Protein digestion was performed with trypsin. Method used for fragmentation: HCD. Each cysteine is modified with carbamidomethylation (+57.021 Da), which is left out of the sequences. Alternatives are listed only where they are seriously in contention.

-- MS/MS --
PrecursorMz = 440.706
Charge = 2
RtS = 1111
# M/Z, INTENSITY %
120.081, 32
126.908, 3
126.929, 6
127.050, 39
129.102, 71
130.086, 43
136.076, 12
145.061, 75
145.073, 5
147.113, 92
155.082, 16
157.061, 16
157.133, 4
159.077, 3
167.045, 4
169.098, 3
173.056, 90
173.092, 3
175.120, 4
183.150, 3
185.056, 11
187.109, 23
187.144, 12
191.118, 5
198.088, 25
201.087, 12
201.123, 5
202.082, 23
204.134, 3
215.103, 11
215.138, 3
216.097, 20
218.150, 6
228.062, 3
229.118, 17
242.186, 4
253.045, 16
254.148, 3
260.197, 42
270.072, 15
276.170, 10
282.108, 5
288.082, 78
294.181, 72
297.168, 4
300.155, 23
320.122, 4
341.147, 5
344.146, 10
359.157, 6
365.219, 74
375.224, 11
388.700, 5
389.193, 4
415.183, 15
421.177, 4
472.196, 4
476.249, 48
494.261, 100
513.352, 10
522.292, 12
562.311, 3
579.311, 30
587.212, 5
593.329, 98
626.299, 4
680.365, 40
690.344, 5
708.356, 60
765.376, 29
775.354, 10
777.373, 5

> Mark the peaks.
120.081 Imm-F; 129.102 y1-H2O; 130.086 y1-NH3; 145.061 a2; 147.113 y1; 173.056 b2; 173.092 internal-EA-CO; 187.109 internal-DV-CO; 201.087 internal-EA; 201.123 internal-VE-CO; 215.103 internal-DV; 229.118 internal-VE; 270.072 b3-H2O; 276.170 y2-H2O; 288.082 b3; 294.181 y2; 297.168 y5 2+; 300.155 internal-VEA; 344.146 internal-DVE; 365.219 y3; 415.183 internal-DVEA; 476.249 y4-H2O; 494.261 y4; 593.329 y5; 690.344 y6-H2O; 708.356 y6; 765.376 y7

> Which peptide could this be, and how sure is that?
#1 DGDVEAFK, 0.99

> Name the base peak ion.
m/z 494.261 is y4: the last 4 residues (EAFK), charge 1+.

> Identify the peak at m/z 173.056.
m/z 173.056, ion b2, the first 2 residues (DG), charge 1+.